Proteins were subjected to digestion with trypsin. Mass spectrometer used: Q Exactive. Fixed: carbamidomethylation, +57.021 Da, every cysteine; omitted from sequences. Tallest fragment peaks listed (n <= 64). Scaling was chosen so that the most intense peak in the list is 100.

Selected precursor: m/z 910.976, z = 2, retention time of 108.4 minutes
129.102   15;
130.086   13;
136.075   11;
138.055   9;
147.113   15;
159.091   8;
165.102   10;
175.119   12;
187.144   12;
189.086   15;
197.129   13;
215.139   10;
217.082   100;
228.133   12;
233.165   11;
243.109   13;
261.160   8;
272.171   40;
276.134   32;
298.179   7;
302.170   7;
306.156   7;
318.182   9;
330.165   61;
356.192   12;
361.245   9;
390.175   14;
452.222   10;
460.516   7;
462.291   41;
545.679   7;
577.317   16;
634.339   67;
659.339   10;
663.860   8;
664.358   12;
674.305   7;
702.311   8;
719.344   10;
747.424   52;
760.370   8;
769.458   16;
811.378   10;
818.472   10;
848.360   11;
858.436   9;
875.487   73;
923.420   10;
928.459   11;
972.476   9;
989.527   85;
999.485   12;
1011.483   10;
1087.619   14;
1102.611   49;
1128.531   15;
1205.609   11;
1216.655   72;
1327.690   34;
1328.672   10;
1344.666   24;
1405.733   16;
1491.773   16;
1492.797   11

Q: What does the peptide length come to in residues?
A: It has 17 residues.

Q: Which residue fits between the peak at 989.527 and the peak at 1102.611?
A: The gap amounts to 113.084; the matching residue is leucine or isoleucine (L/I) at residue mass 113.084.

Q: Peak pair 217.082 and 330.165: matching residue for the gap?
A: A difference of 113.083 is observed; it matches leucine or isoleucine (L/I), residue mass 113.084.

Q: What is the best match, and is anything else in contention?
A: SEIFQNLNGALGDTTLK
Confidence: confident
Other possibilities: none

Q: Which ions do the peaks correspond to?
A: 129.102 = y1-H2O, 130.086 = y1-NH3, 147.113 = y1, 187.144 = int. TL-CO, 189.086 = a2, 197.129 = int. TL-H2O, 215.139 = int. TL, 217.082 = b2, 228.133 = int. NL, 233.165 = int. IF-CO, 243.109 = int. QN, 261.160 = int. IF, 276.134 = int. FQ, 302.170 = a3, 330.165 = b3, 356.192 = int. QNL, 361.245 = y3, 390.175 = int. FQN, 462.291 = y4, 577.317 = y5, 634.339 = y6, 663.860 = y13-H2O++, 664.358 = y13-NH3++, 702.311 = b6-NH3, 719.344 = b6, 747.424 = y7, 818.472 = y8, 858.436 = y16-H2O++, 875.487 = y9, 928.459 = b8-H2O, 989.527 = y10, 1102.611 = y11, 1216.655 = y12, 1327.690 = y13-NH3, 1491.773 = y14

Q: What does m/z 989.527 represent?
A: m/z 989.527 is assigned as y10, that is, the last 10 residues (NGALGDTTLK), charge 1+.

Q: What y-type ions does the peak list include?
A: y1, y3, y4, y5, y6, y7, y8, y9, y10, y11, y12 and y14.

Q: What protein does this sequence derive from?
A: procollagen-lysine 5-dioxygenase (MEDL_38229, A0A8S3T3L8), residues 203 to 219 (shared; other genes: 1).

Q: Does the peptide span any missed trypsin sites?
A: It has none.